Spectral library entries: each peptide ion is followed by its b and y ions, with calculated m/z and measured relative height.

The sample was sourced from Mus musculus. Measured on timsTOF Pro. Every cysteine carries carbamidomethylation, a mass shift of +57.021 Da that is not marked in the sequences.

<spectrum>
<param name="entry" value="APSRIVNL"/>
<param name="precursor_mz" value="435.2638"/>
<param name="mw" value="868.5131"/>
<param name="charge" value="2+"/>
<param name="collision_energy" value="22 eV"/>
<peak_mz>412.230 525.314 798.483 624.383 738.426 701.430</peak_mz>
<int>100 99 91 80 74 70</int>
<assignment>"b4" "b5" "y7" "b6" "b7" "y6"</assignment>
</spectrum>

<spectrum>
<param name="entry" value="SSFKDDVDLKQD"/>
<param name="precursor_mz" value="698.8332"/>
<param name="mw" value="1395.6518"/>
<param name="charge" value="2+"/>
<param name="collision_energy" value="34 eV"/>
<peak_mz>390.198 680.289 503.282 1007.468 779.357 618.309 1075.527 894.384</peak_mz>
<int>100 96 93 86 83 66 63 59</int>
<assignment>"y3" "b6" "y4" "b9" "b7" "y5" "y9" "b8"</assignment>
</spectrum>

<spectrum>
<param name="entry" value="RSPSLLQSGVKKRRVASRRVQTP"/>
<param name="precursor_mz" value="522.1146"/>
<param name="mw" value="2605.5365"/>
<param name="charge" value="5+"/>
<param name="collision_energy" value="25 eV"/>
<peak_mz>541.309 378.727 327.700 926.505 654.393 791.492 507.296 585.347 914.517 782.452 428.225 727.445</peak_mz>
<int>100 74 68 67 64 59 51 49 49 43 22 8</int>
<assignment>"b5" "y6^2+" "b6^2+" "b9" "b6" "y13^2+" "y9^2+" "y10^2+" "y8" "b7" "b4" "y12^2+"</assignment>
</spectrum>

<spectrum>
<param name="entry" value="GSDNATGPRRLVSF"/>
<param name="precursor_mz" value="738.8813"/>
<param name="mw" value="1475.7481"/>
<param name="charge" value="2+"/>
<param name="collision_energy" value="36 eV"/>
<peak_mz>374.131 546.215 445.168 874.526 603.237 931.547 856.391 621.372</peak_mz>
<int>100 62 61 60 41 39 38 37</int>
<assignment>"b4" "b6" "b5" "y7" "b7" "y8" "b9" "y5"</assignment>
</spectrum>

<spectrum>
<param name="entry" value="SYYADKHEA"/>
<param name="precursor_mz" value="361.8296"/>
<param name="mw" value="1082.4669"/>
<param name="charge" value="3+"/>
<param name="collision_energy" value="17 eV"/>
<peak_mz>335.661 498.725 417.193 670.315 484.251 356.156 599.278 414.166</peak_mz>
<int>100 99 94 80 68 46 41 40</int>
<assignment>"y6^2+" "y8^2+" "y7^2+" "y6" "y4" "y3" "y5" "b3"</assignment>
</spectrum>